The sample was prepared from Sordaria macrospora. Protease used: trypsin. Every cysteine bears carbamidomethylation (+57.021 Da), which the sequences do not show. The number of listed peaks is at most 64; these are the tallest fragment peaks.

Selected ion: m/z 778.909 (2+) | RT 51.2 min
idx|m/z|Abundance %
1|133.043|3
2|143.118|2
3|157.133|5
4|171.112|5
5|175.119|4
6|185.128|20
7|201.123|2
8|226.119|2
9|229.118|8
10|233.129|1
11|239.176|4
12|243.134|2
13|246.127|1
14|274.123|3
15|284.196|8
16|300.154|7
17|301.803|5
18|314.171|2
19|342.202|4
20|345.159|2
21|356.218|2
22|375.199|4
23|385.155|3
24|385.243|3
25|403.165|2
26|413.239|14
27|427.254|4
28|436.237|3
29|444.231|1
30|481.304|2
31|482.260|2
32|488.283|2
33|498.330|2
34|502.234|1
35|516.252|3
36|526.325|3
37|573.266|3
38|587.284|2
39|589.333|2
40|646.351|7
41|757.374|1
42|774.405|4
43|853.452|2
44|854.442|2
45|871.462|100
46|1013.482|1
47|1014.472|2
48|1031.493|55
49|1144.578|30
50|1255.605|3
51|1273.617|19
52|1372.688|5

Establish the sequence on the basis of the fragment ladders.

From precursor m/z 778.909 and charge 2+, the neutral mass comes to 1555.803 Da.

y fragments, read from the C-terminus, starting with one water and one proton (19.018):
y1 175.119: +156.101 = R
y3 375.199: +200.080 = a gap consistent with A + E
y4 488.283: +113.084 = L/I
y5 589.333: +101.050 = T
y6 646.351: +57.018 = G
y7 774.405: +128.054 = Q
y8 871.462: +97.057 = P
y9 1031.493: +160.031 = C(+57.02)
y10 1144.578: +113.085 = L/I
y11 1273.617: +129.039 = E
y12 1372.688: +99.071 = V
Subtract the last y ion from the whole peptide (MH+): 184.12 = a gap consistent with A + L/I

b series, N-terminal end first, starting from the mass of a proton (1.007):
b2 185.128: +184.121 = a gap consistent with A + L/I
b3 284.196: +99.068 = V
b4 413.239: +129.043 = E
b5 526.325: +113.086 = L/I

Sequence with mass gaps: (184.121 Da)VELCPQGTL(200.080 Da)R. Each L may be isoleucine.

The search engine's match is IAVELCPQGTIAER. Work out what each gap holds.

184.121: IA, 184.121 by calculation
200.080: AE, 200.080 by calculation
Its calculated mass is 1555.803 Da, and the precursor gives 1555.803.

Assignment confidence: firm, 99%
Fragment assignments: 175.119 = y1 | 375.199 = y3 | 488.283 = y4 | 589.333 = y5 | 646.351 = y6 | 774.405 = y7 | 871.462 = y8 | 436.237 = y8^2+ | 1031.493 = y9 | 516.252 = y9^2+ | 1144.578 = y10 | 1273.617 = y11 | 1372.688 = y12 | 185.128 = b2 | 284.196 = b3 | 413.239 = b4 | 526.325 = b5 | 853.452 = y8-18 | 854.442 = y8-17 | 1013.482 = y9-18 | 1014.472 = y9-17 | 1255.605 = y11-18 | 157.133 = a2 | 385.243 = a4 | 498.330 = a5 | 143.118 = internal AV-28 | 171.112 = internal AV | 201.123 = internal VE-28 | 226.119 = internal PQ | 229.118 = internal VE | 243.134 = internal EL | 246.127 = internal LC-28 | 274.123 = internal LC | 300.154 = internal AVE | 314.171 = internal IAE | 342.202 = internal VEL | 385.155 = internal ELC-18 | 403.165 = internal ELC | 502.234 = internal VELC | 133.043 = C(cam) immonium